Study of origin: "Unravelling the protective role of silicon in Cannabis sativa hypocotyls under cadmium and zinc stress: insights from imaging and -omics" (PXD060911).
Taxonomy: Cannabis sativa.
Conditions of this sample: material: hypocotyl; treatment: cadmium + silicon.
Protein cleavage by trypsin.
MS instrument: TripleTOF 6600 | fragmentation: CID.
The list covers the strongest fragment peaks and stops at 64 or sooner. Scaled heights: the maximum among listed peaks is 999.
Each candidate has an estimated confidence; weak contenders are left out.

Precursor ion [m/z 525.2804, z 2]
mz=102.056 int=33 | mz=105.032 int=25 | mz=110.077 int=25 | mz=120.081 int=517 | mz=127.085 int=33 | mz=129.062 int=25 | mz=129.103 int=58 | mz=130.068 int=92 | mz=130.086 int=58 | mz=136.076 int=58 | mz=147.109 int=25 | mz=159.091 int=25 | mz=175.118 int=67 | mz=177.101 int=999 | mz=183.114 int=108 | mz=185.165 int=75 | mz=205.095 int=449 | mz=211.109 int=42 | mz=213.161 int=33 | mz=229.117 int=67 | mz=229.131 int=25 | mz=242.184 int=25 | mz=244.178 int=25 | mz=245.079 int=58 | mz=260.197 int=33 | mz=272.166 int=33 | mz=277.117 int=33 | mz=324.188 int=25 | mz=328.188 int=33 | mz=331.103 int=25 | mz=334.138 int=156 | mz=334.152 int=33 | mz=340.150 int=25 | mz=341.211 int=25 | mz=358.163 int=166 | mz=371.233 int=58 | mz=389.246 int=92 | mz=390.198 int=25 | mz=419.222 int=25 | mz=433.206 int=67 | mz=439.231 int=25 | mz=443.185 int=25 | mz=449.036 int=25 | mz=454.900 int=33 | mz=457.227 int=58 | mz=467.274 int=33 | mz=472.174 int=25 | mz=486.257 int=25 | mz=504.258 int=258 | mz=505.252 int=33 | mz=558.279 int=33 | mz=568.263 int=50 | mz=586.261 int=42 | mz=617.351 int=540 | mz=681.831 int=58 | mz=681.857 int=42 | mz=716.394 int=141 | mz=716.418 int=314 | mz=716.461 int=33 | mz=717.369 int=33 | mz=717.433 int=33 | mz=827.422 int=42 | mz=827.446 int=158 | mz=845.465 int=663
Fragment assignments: 260.197: y2, 389.246: y3, 504.258: y4, 617.351: y5, 716.418: y6, 845.465: y7, 205.095: b2, 334.138: b3, 433.206: b4, 129.103: y1-18, 130.086: y1-17, 242.184: y2-18, 371.233: y3-18, 486.257: y4-18, 827.446: y7-18, 177.101: a2, 185.165: internal VL-28, 211.109: internal EV-18, 213.161: internal VL, 229.117: internal EV, 245.079: internal DE, 277.117: internal FE, 328.188: internal VLD, 340.150: internal LDE-18, 358.163: internal LDE, 457.227: internal EVLD, 102.056: immonium E, 120.081: immonium F
Sequence: GFEVLDEIK 70%; alternatively GFEVIDEIK 25%